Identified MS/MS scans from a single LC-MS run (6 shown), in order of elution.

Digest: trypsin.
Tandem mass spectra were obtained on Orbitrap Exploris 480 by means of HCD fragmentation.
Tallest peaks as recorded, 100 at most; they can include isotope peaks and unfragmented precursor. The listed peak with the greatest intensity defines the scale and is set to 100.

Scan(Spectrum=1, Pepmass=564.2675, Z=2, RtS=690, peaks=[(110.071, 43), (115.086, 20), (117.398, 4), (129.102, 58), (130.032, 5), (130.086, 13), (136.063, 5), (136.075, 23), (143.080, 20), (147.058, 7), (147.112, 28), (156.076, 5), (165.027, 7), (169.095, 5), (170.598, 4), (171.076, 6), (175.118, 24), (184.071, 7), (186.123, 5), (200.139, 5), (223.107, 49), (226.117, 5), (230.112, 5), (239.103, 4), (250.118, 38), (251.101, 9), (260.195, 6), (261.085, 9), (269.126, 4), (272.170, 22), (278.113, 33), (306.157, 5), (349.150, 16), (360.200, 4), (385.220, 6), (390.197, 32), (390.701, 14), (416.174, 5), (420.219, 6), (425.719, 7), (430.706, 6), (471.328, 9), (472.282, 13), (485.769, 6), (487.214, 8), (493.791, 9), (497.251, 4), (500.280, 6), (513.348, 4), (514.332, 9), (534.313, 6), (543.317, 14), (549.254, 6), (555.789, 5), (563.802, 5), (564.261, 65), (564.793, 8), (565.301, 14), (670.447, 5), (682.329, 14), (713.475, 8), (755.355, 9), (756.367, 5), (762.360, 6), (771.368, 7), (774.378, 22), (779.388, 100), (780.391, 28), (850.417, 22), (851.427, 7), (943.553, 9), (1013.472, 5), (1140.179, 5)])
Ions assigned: y1 at 175.118, y3 at 360.200, y4 at 497.251, y6 at 682.329, y7 at 779.388, y7++ at 390.197, y8 at 850.417, y8++ at 425.719, y9 at 1013.472, b2 at 278.113, b3 at 349.150, y7-NH3 at 762.360, b2-NH3 at 261.085, a2 at 250.118, int AP at 169.095, int APG at 226.117, Imm-H at 110.071, Imm-Y at 136.075, y7++ iso1 at 390.701, y7 iso1 at 780.391, y8 iso1 at 851.427
Candidates:
  NYAPGQHGQR [high, 99%]
Elemental formula: C47H70N18O15 | Error: -5.6 ppm | Cleavages seen: 7 of 9

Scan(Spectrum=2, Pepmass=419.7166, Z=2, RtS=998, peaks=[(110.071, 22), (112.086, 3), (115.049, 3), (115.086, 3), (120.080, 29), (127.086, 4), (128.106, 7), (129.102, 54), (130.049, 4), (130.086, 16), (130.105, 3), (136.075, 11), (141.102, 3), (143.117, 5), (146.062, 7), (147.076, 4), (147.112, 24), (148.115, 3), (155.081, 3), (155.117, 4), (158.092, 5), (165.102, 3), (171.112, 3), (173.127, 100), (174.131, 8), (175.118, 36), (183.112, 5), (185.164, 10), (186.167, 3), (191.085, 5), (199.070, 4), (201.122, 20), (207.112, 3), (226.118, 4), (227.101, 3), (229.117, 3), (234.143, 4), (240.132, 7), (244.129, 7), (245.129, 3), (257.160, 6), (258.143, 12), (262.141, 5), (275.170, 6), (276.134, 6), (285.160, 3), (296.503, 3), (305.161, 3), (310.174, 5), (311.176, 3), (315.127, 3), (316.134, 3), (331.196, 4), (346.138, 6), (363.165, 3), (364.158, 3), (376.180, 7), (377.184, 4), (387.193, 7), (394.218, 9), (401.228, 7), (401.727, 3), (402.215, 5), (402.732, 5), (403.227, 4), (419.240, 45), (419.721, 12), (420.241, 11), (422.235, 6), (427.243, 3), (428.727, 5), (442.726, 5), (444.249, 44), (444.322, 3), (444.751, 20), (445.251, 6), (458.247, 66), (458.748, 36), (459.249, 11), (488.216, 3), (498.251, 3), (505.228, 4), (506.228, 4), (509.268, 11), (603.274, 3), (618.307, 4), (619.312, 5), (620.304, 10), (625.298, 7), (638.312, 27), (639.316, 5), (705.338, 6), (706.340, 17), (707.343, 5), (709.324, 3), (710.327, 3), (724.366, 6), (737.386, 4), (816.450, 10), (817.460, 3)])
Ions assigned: y1 at 147.112, y2 at 275.170, y3 at 422.235, y4 at 509.268, y5 at 638.312, y6 at 737.386, b2 at 201.122, y1-H2O at 129.102, y1-NH3 at 130.086, y2-H2O at 257.160, y2-NH3 at 258.143, y5-H2O at 620.304, b2-H2O at 183.112, a2 at 173.127, int SFQ at 363.165, Imm-F at 120.080, y1-H2O iso1 at 130.105, y1 iso1 at 148.115, a2 iso1 at 174.131, y5 iso1 at 639.316
Candidates:
  TVESFQK [high, 99%]
Elemental formula: C37H59N9O13 | Error: -5.5 ppm | Cleavages seen: 6 of 6

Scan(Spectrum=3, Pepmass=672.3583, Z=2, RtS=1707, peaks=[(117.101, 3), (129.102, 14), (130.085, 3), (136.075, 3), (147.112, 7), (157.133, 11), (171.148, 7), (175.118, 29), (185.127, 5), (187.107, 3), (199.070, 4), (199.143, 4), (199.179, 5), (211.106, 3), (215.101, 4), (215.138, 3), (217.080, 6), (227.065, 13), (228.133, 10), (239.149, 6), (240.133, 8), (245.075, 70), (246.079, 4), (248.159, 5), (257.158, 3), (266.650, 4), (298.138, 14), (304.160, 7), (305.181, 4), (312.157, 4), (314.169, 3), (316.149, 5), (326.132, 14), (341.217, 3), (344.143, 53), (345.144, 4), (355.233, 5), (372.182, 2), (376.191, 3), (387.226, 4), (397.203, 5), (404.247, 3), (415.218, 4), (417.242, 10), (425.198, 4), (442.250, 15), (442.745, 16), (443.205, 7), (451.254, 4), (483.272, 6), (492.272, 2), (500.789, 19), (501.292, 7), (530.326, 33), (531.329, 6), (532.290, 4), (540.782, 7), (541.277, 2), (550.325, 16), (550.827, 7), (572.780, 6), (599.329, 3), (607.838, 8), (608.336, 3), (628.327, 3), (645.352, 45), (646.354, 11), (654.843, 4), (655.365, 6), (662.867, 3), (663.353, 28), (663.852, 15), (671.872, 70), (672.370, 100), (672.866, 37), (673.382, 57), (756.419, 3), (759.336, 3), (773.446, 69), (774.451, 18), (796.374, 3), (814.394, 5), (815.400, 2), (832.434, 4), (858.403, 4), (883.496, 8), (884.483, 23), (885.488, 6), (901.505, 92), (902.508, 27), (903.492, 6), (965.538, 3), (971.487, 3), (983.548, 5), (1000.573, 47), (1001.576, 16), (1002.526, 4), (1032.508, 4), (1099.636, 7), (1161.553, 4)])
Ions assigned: y1 at 175.118, y2 at 304.160, y3 at 417.242, y4 at 530.326, y5 at 645.352, y6 at 773.446, y6++ at 387.226, y7 at 901.505, y7++ at 451.254, y8 at 1000.573, y8++ at 500.789, y9 at 1099.636, y9++ at 550.325, y10++ at 607.838, b2 at 245.075, b3 at 344.143, b7 at 814.394, y5-NH3 at 628.327, y6-NH3 at 756.419, y7-H2O at 883.496, y7-NH3 at 884.483, y7-H2O++ at 442.250, y7-NH3++ at 442.745, y8-NH3 at 983.548, y8-NH3++ at 492.272, y10-NH3++ at 599.329, b2-H2O at 227.065, b3-H2O at 326.132, b4-H2O at 425.198, b7-H2O at 796.374, a2 at 217.080, a3 at 316.149, prec-H2O++ at 663.353, int VV-CO at 171.148, int DV-CO at 187.107, int VV at 199.143, int DV at 215.101, int VQ at 228.133, int QK at 257.158, int QKD at 372.182, b2 iso1 at 246.079, b3 iso1 at 345.144, y8++ iso1 at 501.292, y4 iso1 at 531.329, y9++ iso1 at 550.827, y10++ iso1 at 608.336, y5 iso1 at 646.354, prec-H2O++ iso1 at 663.852, y6 iso1 at 774.451, b7 iso1 at 815.400, y7-NH3 iso1 at 885.488, y7 iso1 at 902.508, y8 iso1 at 1001.576
Candidates:
  EDVVQKDILER [high, 99%]
Elemental formula: C57H98N16O21 | Error: -5.4 ppm | Cleavages seen: 10 of 10
Probable second peptide in the scan: ALEEANTELEVK [z=2] - y1 at 147.112, b2 at 185.127, b3 at 314.169, y7 at 832.434, y9 at 1032.508, y10 at 1161.553

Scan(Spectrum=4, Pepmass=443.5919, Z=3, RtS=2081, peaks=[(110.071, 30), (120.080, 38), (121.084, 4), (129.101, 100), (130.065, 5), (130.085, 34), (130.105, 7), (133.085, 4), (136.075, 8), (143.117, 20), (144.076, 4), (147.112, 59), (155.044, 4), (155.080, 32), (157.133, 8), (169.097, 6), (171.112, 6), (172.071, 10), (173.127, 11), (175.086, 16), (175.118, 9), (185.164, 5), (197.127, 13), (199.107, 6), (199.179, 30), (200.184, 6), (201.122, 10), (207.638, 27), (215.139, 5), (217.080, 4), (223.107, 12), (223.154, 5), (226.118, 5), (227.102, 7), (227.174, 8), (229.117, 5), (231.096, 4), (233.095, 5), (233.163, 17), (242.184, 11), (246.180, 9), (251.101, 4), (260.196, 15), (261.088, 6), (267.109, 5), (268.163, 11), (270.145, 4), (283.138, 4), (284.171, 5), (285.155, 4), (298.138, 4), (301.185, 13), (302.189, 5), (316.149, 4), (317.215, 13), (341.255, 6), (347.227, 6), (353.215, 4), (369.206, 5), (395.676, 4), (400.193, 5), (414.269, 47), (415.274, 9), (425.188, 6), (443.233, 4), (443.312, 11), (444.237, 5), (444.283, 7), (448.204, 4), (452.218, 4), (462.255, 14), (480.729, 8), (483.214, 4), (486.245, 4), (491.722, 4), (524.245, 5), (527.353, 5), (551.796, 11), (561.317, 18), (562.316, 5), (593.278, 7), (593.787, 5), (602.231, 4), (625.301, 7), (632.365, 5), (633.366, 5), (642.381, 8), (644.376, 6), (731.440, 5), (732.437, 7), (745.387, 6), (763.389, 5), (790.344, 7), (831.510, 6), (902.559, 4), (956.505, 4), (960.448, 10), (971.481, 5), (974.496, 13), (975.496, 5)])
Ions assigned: y1 at 147.112, y2 at 260.196, y8 at 974.496, y9++ at 551.796, b2 at 227.174, y1-H2O at 129.101, y1-NH3 at 130.085, y2-H2O at 242.184, a2 at 199.179, y1-H2O iso1 at 130.105, a2 iso1 at 200.184, y8 iso1 at 975.496
Candidates:
  IIKDVEEEILK [high, 99%]
Elemental formula: C60H105N13O20 | Error: -4.5 ppm | Cleavages seen: 4 of 10
Probable second peptide in the scan: NGIGIHEHASIDLPGIK [z=4] - b2 at 172.071, b3 at 285.155, y3 at 317.215, y4 at 414.269, y5 at 527.353, y6 at 642.381

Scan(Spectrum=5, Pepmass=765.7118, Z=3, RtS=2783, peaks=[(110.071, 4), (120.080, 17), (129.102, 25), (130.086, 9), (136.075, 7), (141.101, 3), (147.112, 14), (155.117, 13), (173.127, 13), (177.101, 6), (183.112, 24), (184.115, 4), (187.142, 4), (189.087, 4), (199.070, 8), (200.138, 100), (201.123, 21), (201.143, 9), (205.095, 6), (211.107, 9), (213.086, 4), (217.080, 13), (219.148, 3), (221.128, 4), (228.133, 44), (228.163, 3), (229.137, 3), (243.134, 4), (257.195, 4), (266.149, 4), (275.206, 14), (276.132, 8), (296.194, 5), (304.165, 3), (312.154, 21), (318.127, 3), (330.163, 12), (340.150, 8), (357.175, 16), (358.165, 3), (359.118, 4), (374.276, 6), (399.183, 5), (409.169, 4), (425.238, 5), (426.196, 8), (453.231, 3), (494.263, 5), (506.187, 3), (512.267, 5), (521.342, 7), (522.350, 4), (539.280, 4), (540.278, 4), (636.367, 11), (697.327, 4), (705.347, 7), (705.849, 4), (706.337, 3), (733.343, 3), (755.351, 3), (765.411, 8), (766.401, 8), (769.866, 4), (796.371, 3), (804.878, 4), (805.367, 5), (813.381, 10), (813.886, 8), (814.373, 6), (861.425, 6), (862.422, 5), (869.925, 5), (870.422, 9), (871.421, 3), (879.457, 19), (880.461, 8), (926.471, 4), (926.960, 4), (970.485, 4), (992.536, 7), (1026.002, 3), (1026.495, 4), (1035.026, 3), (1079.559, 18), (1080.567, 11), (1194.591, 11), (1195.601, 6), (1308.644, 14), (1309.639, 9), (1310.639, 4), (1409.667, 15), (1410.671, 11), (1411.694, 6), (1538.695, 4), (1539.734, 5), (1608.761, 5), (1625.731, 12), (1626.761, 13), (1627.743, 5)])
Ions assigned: y1 at 147.112, y2 at 275.206, y3 at 374.276, y4 at 521.342, y5 at 636.367, y7 at 879.457, y8 at 992.536, y9 at 1079.559, y10 at 1194.591, y11 at 1308.644, y12 at 1409.667, y12++ at 705.347, y13++ at 769.866, y14++ at 813.381, y15++ at 869.925, y16++ at 926.471, b2 at 228.133, b3 at 357.175, y1-H2O at 129.102, y1-NH3 at 130.086, y2-H2O at 257.195, y14-NH3++ at 804.878, y15-NH3++ at 861.425, y18-NH3++ at 1026.002, b2-NH3 at 211.107, b3-NH3 at 340.150, b4-H2O at 426.196, b5-H2O at 539.280, a2 at 200.138, int SL-CO at 173.127, int SL-H2O at 183.112, int ES-CO at 189.087, int ES-H2O at 199.070, int SL at 201.123, int ES at 217.080, int LE at 243.134, int LES-H2O at 312.154, int SET at 318.127, int LES at 330.163, int NED at 359.118, int NEDF at 506.187, Imm-F at 120.080, int SL-H2O iso1 at 184.115, a2 iso1 at 201.143, b2 iso1 at 229.137, y4 iso1 at 522.350, y12++ iso1 at 705.849, y14++ iso1 at 813.886, y15++ iso1 at 870.422, y7 iso1 at 880.461, y18-NH3++ iso1 at 1026.495, y9 iso1 at 1080.567, y10 iso1 at 1195.601, y11 iso1 at 1309.639, y11 iso2 at 1310.639, y12 iso1 at 1410.671
Candidates:
  NLESLLSETNDSINEDFVKK [high, 99%]
Elemental formula: C98H159N25O38 | Error: -6.2 ppm | Cleavages seen: 17 of 19

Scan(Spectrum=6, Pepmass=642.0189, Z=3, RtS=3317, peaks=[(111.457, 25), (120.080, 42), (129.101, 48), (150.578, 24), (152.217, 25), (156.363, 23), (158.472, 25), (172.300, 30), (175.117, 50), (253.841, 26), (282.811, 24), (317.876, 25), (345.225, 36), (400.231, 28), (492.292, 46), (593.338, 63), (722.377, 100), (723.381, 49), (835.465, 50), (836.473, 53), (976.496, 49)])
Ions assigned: y1 at 175.117, y3 at 345.225, y4 at 492.292, y5 at 593.338, y6 at 722.377, y7 at 835.465, b8 at 976.496, Imm-F at 120.080, y6 iso1 at 723.381, y7 iso1 at 836.473
Candidates:
  EKIDYLVDILETFGIR [fairly high, 90%]
Elemental formula: C89H142N20O27 | Error: -0.2 ppm | Cleavages seen: 7 of 15